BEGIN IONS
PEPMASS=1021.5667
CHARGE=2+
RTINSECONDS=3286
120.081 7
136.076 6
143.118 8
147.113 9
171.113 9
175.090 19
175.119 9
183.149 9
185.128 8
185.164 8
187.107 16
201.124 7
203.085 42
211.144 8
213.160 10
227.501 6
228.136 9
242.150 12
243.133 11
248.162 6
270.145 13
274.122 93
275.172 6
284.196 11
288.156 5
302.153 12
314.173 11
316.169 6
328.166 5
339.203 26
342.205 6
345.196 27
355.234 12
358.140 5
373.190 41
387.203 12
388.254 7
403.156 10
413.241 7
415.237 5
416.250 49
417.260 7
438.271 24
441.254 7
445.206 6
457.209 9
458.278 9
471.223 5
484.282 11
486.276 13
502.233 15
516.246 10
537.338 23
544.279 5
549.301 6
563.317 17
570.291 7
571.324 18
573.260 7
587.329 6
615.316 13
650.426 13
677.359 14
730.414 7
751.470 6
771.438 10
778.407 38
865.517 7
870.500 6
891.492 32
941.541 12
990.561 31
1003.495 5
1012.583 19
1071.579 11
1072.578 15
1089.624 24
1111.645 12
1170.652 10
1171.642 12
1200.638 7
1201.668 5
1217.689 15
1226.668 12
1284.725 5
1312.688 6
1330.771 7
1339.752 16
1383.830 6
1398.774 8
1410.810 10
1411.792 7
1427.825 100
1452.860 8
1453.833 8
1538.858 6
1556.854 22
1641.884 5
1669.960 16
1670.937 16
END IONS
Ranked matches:
- AMAVLEPLQVVITNFPATK (secure, 99%)
Mods: none | Molecular formula: C94H156N22O26S | Theoretical neutral mass: 2041.1282 Da | Precursor mass error: -4.6 ppm | Bond coverage: 16 of 18 | Organism: Bos taurus | Measured neutral mass: 2041.119 Da | Stretches of unproven order: A1-M2, P16-A17
Peak identities: 147.113 y_1, 248.162 y_2, 416.250 y_4, 563.317 y_5, 677.359 y_6, 778.407 y_7, 891.492 y_8, 990.561 y_9, 1089.624 y_10, 1217.689 y_11, 1330.771 y_12, 1427.825 y_13, 1556.854 y_14, 1669.960 y_15, 203.085 b_2, 274.122 b_3, 373.190 b_4, 486.276 b_5, 615.316 b_6, 1410.810 y_13-NH3, 1538.858 y_14-H2O, 175.090 a_2, 345.196 a_4, 458.278 a_5, 143.118 int AV-CO, 171.113 int AV, 183.149 int PL-CO, 185.164 int VL-CO, 211.144 int PL, 213.160 int VL, 228.136 int QV, 242.150 int LQ, 243.133 int LE, 270.145 int PAT, 284.196 int AVL, 302.153 int MAV, 339.203 int PLQ, 342.205 int VLE, 413.241 int AVLE, 415.237 int MAVL, 438.271 int PLQV, 537.338 int PLQVV, 650.426 int PLQVVI, 120.081 imm. F

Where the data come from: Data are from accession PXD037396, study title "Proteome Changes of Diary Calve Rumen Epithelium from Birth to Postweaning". Sample organism: Bos taurus. Recorded for this sample: strain: Holstein; material: rumen epithelium. Digested with trypsin. MS instrument: Q Exactive HF | fragmentation: HCD.